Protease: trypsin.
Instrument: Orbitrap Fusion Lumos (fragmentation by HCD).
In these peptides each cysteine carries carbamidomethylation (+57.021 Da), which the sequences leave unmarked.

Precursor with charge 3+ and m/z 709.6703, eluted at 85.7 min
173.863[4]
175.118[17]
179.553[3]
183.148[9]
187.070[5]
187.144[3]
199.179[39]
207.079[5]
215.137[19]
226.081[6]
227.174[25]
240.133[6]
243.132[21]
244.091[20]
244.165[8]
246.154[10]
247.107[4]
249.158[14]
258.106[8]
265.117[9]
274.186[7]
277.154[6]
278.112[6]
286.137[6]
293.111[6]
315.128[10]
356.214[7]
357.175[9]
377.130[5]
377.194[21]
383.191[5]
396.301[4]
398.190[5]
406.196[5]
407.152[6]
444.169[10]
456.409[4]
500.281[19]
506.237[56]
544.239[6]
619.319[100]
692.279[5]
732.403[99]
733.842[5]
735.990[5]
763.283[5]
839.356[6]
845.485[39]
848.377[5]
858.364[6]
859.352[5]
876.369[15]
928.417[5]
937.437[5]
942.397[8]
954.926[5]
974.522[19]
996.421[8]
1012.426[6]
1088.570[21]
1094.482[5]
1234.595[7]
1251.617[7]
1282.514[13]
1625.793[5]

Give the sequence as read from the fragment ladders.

The neutral mass calculated from the precursor m/z 709.6703 and charge 3+ is 2125.989 Da.

Reading the y ions from the C-terminus, with water plus a proton (19.018) as the start:
y1 175.118: +156.100 = R
y2 246.154: +71.036 = A
y3 377.194: +131.040 = M
y4 506.237: +129.043 = E
y5 619.319: +113.082 = L/I
y6 732.403: +113.084 = L/I
y7 845.485: +113.082 = L/I
y8 974.522: +129.037 = E
y9 1088.570: +114.048 = N
Step from the last y ion to MH+: 1038.43 = a gap, left open

From the N-terminus, the b series, with one proton (1.007) as its origin:
b(n) 187.070: +186.063 = a gap consistent with W, or A + D, or E + G
b(n) 315.128: +128.058 = Q
b(n) 444.169: +129.041 = E
b(n) 763.283: +319.114 = a gap, left open
b(n) 876.369: +113.086 = L/I
b(n) 1282.514: +406.145 = a gap, left open

b 876.369 plus y 1088.570 differs from the neutral mass plus two protons by 163.06 = Y

So far the sequence reads [186.063 Da]QE[319.114 Da]LYNELLLEMAR, with masses in place of the unread parts. Leu and Ile weigh the same, so both are written L.

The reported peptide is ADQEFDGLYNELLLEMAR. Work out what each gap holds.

186.063 = AD (calculated 186.064)
319.114 = FDG (calculated 319.117)
Whole peptide: calculated 2125.999 Da, measured 2125.989.

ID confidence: 0.99
Identified fragments: 619.319 = y5 | 732.403 = y6 | 506.237 = y4 | 199.179 = internal LL-CO | 845.485 = y7 | 227.174 = internal LL | 243.132 = internal EL | 377.194 = y3 | 1088.570 = y9 | 244.091 = internal DQ | 215.137 = internal EL-CO | 974.522 = y8 | 175.118 = y1 | 876.369 = b8 | 249.158 = internal LY-CO | 1282.514 = b11 | 444.169 = b4 | 246.154 = y2 | 315.128 = b3 | 357.175 = internal NEL | 258.106 = internal QE | 1234.595 = y10-NH3 | 356.214 = internal ELL | 407.152 = internal YNE | 277.154 = internal LY | 278.112 = internal YN | 858.364 = b8-H2O | 286.137 = internal DGL | 848.377 = a8 | 763.283 = b7 | 187.070 = b2